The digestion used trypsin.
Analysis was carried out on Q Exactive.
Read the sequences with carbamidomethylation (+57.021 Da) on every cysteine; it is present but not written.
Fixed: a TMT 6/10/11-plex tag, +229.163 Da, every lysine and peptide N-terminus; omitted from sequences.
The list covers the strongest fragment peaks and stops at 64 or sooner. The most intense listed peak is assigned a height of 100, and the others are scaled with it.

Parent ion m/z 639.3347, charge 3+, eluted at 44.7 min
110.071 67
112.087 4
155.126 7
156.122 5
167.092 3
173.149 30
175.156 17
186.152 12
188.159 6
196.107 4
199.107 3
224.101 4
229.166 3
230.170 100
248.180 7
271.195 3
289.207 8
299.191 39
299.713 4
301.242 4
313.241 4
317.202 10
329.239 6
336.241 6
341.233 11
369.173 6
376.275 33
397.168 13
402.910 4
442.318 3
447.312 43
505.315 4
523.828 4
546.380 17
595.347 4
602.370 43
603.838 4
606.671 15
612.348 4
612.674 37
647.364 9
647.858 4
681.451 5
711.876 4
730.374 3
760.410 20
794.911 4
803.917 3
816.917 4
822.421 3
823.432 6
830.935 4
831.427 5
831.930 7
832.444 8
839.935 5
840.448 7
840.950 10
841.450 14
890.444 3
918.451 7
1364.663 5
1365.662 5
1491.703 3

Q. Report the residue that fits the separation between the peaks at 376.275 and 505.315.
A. Measured gap 129.040 versus residue mass 129.043: a match to glutamate (E).

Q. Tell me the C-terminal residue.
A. The residue is lysine (K).

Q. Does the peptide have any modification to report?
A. Yes; phosphorylation on S1.

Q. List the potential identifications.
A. S[+79.9663]PESCSKPEK (99%)

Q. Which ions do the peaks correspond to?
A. 230.170 is intact tag, 602.370 is y3+, 376.275 is y1+, 760.410 is y9++, 606.671 is precursor-H3PO4+++, 397.168 is b1+, 647.364 is y7++, 918.451 is int PESCSK, 369.173 is a1+, 505.315 is y2+, 711.876 is y8++, 603.838 is y6++, 523.828 is y5++

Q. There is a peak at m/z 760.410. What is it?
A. m/z 760.410 is due to y9++, that is, the last 9 residues (PESCSKPEK), charge 2+.